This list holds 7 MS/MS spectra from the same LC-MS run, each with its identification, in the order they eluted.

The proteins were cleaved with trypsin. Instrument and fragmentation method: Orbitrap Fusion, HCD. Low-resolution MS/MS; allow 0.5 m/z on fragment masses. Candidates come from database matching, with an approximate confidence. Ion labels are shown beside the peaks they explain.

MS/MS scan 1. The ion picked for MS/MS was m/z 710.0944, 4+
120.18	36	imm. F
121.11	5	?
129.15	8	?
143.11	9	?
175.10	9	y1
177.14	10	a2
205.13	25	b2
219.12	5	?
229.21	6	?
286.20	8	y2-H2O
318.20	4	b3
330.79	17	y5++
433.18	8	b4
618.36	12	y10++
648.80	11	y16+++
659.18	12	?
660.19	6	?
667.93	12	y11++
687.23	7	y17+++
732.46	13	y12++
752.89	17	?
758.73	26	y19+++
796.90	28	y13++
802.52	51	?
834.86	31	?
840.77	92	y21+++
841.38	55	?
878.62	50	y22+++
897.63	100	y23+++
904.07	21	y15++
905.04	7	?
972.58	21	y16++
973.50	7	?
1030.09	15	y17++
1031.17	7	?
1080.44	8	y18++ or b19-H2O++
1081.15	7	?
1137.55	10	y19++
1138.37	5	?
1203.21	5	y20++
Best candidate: FGIDMNTDHTLEEVGKQFDVTRER (very high)
Modified residues: none; Calculated mass: 2836.3450 Da

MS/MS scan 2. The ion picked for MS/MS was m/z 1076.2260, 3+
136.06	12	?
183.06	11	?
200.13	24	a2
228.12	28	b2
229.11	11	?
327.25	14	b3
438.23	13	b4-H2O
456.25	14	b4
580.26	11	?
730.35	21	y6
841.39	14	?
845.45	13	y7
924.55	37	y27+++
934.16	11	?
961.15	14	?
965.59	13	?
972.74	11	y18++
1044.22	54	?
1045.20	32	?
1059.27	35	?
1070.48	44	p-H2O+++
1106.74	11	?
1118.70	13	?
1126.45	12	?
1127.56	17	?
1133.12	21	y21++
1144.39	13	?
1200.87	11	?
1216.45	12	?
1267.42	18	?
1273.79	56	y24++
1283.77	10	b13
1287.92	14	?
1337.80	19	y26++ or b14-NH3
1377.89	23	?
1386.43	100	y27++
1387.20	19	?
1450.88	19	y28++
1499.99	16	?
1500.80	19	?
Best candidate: QVVEPGAPALHAIADHFGANMIAADGTLQRR (high)
Modified residues: none; Calculated mass: 3225.6465 Da

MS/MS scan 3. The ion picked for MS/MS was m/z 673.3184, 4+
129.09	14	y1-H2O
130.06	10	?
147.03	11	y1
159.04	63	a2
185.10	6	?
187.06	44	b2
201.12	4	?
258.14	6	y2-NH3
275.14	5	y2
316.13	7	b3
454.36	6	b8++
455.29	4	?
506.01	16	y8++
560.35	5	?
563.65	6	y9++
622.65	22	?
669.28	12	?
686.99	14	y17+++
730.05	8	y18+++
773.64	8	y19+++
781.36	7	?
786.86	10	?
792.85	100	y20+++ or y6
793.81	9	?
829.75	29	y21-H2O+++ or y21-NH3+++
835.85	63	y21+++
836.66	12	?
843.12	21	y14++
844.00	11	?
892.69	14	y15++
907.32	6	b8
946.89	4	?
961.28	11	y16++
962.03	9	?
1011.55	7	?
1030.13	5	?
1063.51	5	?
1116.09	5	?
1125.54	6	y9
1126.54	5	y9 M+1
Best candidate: DAEGMEHHVSEETLDAFRLFTQK (very high)
Modified residues: none; Calculated mass: 2689.2442 Da

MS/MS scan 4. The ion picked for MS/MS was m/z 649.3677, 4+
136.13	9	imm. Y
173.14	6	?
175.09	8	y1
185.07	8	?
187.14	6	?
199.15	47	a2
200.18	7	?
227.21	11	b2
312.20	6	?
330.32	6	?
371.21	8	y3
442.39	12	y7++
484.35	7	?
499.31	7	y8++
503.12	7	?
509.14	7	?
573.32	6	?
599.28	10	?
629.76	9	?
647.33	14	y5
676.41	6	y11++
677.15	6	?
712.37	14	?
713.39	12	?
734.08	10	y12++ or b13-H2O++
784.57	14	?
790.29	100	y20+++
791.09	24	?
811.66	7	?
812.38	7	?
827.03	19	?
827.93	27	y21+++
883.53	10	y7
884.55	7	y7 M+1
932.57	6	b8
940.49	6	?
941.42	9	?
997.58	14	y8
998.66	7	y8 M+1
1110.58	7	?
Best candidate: IISLGREYPVDQLINHVYLPVR (very high)
Modified residues: none; Calculated mass: 2593.4380 Da

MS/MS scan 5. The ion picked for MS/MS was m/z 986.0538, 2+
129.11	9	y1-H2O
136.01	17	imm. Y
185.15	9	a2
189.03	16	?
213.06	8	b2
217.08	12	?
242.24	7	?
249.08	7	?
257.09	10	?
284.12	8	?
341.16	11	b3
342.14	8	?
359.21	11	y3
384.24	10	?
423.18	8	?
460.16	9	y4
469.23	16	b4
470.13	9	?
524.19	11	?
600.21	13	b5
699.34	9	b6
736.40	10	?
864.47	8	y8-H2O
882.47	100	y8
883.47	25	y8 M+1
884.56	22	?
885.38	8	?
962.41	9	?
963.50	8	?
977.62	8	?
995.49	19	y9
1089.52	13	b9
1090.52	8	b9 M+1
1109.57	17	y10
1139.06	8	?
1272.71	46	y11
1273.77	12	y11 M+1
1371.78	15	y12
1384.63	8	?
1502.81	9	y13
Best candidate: VLQQMVYNLPPDITLVK (very high)
Modified residues: none; Calculated mass: 1970.0911 Da

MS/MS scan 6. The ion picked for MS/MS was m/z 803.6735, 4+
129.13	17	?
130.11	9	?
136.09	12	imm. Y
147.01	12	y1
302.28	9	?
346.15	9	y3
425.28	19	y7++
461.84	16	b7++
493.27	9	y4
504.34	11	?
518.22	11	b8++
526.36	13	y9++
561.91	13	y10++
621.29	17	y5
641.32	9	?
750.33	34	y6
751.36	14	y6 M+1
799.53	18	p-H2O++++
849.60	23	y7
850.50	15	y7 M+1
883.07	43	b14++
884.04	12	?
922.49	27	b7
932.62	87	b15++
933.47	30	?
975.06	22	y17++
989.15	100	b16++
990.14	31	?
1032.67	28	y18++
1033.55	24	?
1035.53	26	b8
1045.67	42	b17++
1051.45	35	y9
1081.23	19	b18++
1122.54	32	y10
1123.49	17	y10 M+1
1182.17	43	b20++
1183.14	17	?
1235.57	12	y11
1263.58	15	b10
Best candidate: IFDRYLNLLDYSHNVLLASDVEQFAKK (very high)
Modified residues: none; Calculated mass: 3210.6713 Da

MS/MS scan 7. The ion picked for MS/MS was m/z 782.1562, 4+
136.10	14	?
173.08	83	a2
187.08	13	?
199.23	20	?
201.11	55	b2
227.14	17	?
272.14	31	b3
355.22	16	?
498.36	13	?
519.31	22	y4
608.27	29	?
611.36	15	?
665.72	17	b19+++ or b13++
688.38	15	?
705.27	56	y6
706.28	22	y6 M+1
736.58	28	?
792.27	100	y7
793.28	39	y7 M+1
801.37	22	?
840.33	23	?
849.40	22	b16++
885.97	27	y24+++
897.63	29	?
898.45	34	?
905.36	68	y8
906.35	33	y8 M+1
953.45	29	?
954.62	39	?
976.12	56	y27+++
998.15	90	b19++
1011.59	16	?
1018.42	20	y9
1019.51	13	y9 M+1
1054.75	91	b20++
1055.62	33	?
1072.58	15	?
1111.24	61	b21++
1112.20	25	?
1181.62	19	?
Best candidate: SLAAQLDAAFRQGEHTGIQLILSGEESQR (high)
Modified residues: none; Calculated mass: 3124.5901 Da